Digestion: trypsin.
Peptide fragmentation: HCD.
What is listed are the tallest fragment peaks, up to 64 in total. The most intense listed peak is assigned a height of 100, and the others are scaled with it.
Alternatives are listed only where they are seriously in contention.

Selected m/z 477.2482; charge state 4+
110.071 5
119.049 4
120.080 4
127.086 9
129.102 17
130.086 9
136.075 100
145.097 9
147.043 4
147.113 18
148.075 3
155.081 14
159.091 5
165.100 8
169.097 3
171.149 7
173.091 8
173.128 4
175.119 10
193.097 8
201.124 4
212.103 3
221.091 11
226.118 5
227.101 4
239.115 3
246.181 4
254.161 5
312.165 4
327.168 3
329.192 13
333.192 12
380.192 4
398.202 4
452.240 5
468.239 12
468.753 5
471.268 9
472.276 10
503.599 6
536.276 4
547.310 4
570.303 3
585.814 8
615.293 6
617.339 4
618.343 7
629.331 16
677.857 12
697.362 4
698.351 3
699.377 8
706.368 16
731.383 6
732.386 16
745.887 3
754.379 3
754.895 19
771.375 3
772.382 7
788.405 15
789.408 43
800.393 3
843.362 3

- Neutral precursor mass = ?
  1904.964 Da, calculated as (m/z − 1.00728) × 4.

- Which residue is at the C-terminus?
  Arginine, written R.

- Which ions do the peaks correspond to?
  {"145.097": "a2", "155.081": "b2-H2O", "165.100": "y3²⁺", "173.091": "b2", "175.119": "y1", "212.103": "b3-H2O", "226.118": "internal GPA", "312.165": "y3-NH3", "327.168": "b4", "329.192": "y3", "380.192": "b5-H2O", "398.202": "b5", "452.240": "y13³⁺", "471.268": "y5", "503.599": "y15³⁺", "536.276": "y10²⁺", "585.814": "y11²⁺", "629.331": "y12²⁺", "677.857": "y13²⁺", "697.362": "y14-H2O²⁺", "706.368": "y14²⁺", "745.887": "y15-H2O²⁺", "754.895": "y15²⁺"}

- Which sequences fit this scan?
  ATGPAPGPSVDRETVAAPGR, probability 0.99